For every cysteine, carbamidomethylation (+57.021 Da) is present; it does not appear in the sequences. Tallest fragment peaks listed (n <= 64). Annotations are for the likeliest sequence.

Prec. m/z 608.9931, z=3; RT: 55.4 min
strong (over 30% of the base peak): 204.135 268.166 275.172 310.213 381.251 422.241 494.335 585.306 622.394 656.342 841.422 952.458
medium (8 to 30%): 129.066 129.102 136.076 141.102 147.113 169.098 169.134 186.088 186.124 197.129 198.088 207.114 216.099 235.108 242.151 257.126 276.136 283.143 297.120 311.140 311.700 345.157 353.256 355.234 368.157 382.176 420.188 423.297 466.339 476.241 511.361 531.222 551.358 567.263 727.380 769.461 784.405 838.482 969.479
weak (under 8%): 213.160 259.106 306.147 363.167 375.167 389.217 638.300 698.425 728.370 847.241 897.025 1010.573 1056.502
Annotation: y9 at 841.42, y4 at 422.24, b6 at 622.39, b4 at 381.25, y6 at 656.34, y3 at 275.17, y5 at 585.31, y2 at 204.14, b3 at 268.17, b5 at 494.34, y10-17 at 952.46, int PVI at 310.21, b2 at 169.10, y8 at 784.41, int PV at 197.13, a4 at 353.26, imm(Y) at 136.08, int PVIL at 423.30, int PV-28 at 169.13, y7 at 727.38, int LQ at 242.15, a2 at 141.10, a5 at 466.34, b8-18 at 838.48, int QG at 186.09, b7 at 769.46, int FS at 235.11, y1-18 at 129.10, int PVILQ at 551.36, y10 at 969.48, y1 at 147.11, y2-18 at 186.12, int AYF at 382.18, int ILQ at 355.23, int YF at 311.14, int QFS-18 at 345.16, int FSQG at 420.19, int GGAA at 257.13, int GA at 129.07, int FS-28 at 207.11, int SQ-18 at 198.09, int QF at 276.14, int SQ at 216.10, int YF-28 at 283.14, int VI at 213.16, int QFS at 363.17, int PVILQF at 698.43, int AAY at 306.15, int LQF at 389.22
Peptide call: APVILQFSQGGAAYFAGK (very strong)
Theoretical neutral mass: 1823.9570 Da | Mass error: +0.2 ppm | Backbone bonds with an ion: 16 of 17 | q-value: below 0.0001 | Protein: Fructose-bisphosphate aldolase (FUG_LOCUS55383, A0A2H3FZY5) | Position in protein: 56-73 | Order not fixed by the main ion series: A1-P2

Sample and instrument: The specimen is from Fusarium graminearum. The sample: extract: stress granule-enriched fraction. Proteolysis: trypsin. The mass spectrometer used for acquisition was Q Exactive.